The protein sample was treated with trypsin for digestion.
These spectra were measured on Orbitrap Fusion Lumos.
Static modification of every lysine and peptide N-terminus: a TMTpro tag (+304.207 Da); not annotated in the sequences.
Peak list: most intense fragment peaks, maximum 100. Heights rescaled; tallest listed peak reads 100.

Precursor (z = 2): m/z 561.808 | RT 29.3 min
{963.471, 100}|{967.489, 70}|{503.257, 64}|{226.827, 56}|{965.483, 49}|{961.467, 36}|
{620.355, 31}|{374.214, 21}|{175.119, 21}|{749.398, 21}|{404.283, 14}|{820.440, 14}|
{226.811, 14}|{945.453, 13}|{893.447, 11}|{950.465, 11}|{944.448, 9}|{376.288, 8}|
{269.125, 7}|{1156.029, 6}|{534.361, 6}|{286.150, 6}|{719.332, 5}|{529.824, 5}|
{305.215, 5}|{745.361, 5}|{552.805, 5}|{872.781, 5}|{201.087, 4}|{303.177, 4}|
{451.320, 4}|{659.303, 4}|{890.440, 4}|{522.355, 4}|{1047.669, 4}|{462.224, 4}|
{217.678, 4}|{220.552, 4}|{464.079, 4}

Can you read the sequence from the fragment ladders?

The neutral mass of the precursor (m/z 561.808, 2+) is 1121.601 Da.

y ions, from the C-terminus, starting at water plus a proton (19.018):
y1 175.119: +156.101 = R
y2 303.177: +128.058 = Q
y3 374.214: +71.037 = A
y4 503.257: +129.043 = E
y6 719.332: +216.075 = tentatively C + L/I, or D + T, or E + S, order unknown
From the final y ion to the full peptide (MH+): 403.28 = V with the terminal +304.21

The b series goes from the N-terminus, and its starting value is a proton (1.007):
b1 404.283: +403.276 = V with the terminal +304.21
b3 620.355: +216.072 = tentatively D + T, or E + S, order unknown
b4 749.398: +129.043 = E
b5 820.440: +71.042 = A
Between the last b ion and the whole peptide (MH+ - H2O): 284.16 = tentatively Q + R, order unknown

The steps fix V[216.072 Da]EAQR, where a mass stands for residues that they leave open.

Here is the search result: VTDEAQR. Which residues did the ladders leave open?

216.072 = TD (calculated 216.075)
Whole peptide: calculated 1121.600 Da, measured 1121.601.

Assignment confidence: firm
Assigned peaks: y1+ 175.119, y2+ 303.177, y3+ 374.214, y4+ 503.257, y6+ 719.332, b1+ 404.283, b3+ 620.355, b4+ 749.398, b5+ 820.440, y2-NH3+ 286.150, a1+ 376.288, precursor-H2O++ 552.805, cleaved tag 305.215